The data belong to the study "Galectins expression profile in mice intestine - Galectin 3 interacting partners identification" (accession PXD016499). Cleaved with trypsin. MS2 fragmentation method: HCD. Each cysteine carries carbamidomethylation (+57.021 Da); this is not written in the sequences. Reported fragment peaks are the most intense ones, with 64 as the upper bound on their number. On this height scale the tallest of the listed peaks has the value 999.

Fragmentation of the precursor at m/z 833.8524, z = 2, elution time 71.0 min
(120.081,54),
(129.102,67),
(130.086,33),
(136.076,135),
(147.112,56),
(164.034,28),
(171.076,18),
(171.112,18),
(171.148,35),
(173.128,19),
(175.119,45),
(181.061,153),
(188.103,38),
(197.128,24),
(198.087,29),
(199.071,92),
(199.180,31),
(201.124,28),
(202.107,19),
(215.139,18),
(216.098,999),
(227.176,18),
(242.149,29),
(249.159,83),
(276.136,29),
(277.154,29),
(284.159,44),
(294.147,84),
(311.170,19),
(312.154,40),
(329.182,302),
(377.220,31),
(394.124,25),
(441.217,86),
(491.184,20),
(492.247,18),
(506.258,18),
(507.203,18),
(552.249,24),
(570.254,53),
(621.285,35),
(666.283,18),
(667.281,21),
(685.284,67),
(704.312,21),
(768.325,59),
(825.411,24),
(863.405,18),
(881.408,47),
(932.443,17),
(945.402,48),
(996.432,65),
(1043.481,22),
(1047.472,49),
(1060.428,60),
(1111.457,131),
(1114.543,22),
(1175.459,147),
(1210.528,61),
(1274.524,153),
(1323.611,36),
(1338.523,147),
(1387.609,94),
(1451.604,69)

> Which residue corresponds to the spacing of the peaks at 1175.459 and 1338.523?
The interval measures 163.064 and matches tyrosine (Y), residue mass 163.063.

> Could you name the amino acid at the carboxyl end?
Lysine (K)

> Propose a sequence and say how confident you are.
SQLYDDLM(+15.99)DEFM(+15.99)K
ID confidence: very high

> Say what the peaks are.
120.081 = F immonium | 129.102 = y_1-H2O | 130.086 = y_1-NH3 | 136.076 = Y immonium | 147.112 = y_1 | 188.103 = a_2 | 198.087 = b_2-H2O | 199.071 = b_2-NH3 | 216.098 = b_2 | 242.149 = internal QL | 249.159 = internal LY-CO | 276.136 = y_2-H2O | 277.154 = internal LY | 294.147 = y_2 | 311.170 = b_3-H2O | 312.154 = b_3-NH3 | 329.182 = b_3 | 377.220 = y_3-CH4SO | 394.124 = internal YDD | 441.217 = y_3 | 492.247 = b_4 | 506.258 = y_4-CH4SO | 552.249 = y_4-H2O | 570.254 = y_4 | 621.285 = y_5-CH4SO | 667.281 = y_5-H2O | 685.284 = y_5 | 768.325 = y_6-CH4SO | 881.408 = y_7-CH4SO | 945.402 = y_7 | 996.432 = y_8-CH4SO | 1060.428 = y_8 | 1111.457 = y_9-CH4SO | 1175.459 = y_9 | 1274.524 = y_10-CH4SO | 1338.523 = y_10 | 1387.609 = y_11-CH4SO | 1451.604 = y_11

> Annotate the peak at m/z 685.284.
The peak at m/z 685.284 is y_5: the last 5 residues (DEFMK), charge 1+.

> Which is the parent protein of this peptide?
NAD-dependent malic enzyme, mitochondrial (Me2, Q99KE1), residues 228 to 240.

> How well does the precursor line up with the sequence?
theoretical_mz=833.8524; error=0.0 ppm.

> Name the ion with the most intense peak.
m/z 216.098: b_2, the first 2 residues (SQ), charge 1+.